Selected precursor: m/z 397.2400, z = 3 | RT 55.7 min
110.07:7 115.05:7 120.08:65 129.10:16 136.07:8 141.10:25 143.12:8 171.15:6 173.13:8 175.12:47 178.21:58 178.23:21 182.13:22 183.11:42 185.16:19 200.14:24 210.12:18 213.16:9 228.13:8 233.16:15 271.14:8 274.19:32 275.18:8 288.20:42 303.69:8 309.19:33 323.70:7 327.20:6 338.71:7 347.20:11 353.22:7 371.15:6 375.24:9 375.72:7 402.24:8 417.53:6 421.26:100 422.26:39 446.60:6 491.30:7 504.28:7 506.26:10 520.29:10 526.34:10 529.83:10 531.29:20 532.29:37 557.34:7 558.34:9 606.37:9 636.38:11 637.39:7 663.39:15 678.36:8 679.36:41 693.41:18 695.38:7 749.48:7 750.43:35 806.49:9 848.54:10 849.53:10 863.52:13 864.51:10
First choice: QVVLSK(+114.04)FVR
Confidence: 99%
Mods: a diglycine remnant of ubiquitin on K6
Formula: C54H92N16O14
Monoisotopic mass: 1188.6979 Da
Precursor error: +0.2 ppm
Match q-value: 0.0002
Protein: Nuclear pore complex protein Nup205 (NUP205, Q92621)
Species: Homo sapiens
What each peak is: 120.08: imm. F | 175.12: y1 | 200.14: a2 | 210.12: b2-H2O | 228.13: b2 | 274.19: y2 | 309.19: b3-H2O | 327.20: b3 | 375.72: y5²⁺ | 421.26: y3 | 663.39: y4 | 750.43: y5 | 863.52: y6

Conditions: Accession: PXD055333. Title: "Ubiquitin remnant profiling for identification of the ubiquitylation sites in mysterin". Sample organism: Homo sapiens. Recorded for this sample: strain: HEK293T; material: cells; genotype: mysterin RZ finger mutant (H4509A) overexpression; extract: K-ε-GG ubiquitin remnant peptide enrichment. enzyme=trypsin. MS/MS on Orbitrap Fusion Lumos, fragmentation by HCD.